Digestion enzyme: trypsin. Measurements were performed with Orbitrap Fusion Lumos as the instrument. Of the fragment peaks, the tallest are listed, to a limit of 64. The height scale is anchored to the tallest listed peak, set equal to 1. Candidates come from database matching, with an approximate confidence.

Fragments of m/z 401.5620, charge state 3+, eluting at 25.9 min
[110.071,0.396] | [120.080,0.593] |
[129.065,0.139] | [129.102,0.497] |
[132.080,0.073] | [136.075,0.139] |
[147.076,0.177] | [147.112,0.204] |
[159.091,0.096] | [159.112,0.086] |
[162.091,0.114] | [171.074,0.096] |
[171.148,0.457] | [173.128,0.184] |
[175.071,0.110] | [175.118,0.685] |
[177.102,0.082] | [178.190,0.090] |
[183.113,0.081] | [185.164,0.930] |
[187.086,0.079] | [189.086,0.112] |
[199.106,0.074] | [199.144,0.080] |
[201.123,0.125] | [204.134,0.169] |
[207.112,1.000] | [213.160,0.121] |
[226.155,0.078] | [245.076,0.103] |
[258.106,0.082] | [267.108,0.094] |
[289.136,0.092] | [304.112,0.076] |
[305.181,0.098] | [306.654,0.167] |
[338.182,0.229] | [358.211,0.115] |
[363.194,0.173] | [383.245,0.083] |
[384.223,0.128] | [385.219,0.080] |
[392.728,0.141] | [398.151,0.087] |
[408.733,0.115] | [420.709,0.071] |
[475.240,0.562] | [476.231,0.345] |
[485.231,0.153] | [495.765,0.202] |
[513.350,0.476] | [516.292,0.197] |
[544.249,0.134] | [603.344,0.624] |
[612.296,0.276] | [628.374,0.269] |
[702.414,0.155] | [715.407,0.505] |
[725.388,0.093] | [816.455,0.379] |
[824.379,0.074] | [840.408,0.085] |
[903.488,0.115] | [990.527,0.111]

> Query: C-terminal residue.
Arginine, R.

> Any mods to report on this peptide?
None to report.

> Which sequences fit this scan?
LVSSTSDLPKR
Reliability: secure

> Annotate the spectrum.
y1 = 175.118, a2 = 185.164, b2 = 213.160, int(TSD) = 304.112, y6^2 = 358.211, y3-17 = 383.245, y7^2 = 408.733, y9^2 = 495.765, y4 = 513.350, y5 = 628.374, y6 = 715.407, y7 = 816.455, y8 = 903.488, y9 = 990.527
Probable second peptide in the scan: SFEDIHHYR [z=3] - y2 = 338.182, y3 = 475.240, y4 = 612.296, y5 = 725.388, y6 = 840.408